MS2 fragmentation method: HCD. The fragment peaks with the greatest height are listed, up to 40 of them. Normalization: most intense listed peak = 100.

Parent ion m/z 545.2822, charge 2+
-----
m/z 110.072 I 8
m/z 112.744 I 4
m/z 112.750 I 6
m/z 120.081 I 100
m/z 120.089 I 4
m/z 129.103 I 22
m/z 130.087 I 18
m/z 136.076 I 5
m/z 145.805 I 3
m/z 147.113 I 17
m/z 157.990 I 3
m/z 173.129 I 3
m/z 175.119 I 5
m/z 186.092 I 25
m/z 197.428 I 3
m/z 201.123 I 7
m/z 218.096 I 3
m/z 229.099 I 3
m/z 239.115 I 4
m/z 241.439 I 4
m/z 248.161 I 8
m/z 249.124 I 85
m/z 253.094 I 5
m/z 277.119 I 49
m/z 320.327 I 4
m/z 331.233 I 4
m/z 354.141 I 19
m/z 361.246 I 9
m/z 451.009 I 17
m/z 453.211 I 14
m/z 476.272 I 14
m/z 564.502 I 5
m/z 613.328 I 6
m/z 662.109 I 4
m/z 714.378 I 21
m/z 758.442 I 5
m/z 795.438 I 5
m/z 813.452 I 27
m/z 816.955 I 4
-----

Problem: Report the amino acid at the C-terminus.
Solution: Lysine, symbol K.

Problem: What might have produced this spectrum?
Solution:
1. FEVTHDITK - almost certain

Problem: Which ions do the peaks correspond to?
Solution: 110.07 = H immonium, 120.08 = F immonium, 129.10 = y1-H2O, 130.09 = y1-NH3, 147.11 = y1, 173.13 = int VT-CO, 201.12 = int VT, 239.12 = int TH, 248.16 = y2, 249.12 = a2, 253.09 = int HD, 277.12 = b2, 354.14 = int THD, 361.25 = y3, 453.21 = int VTHD, 476.27 = y4, 613.33 = y5, 714.38 = y6, 795.44 = y7-H2O, 813.45 = y7

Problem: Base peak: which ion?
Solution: The peak at m/z 120.081 comes from F immonium, that is, the immonium ion of phenylalanine.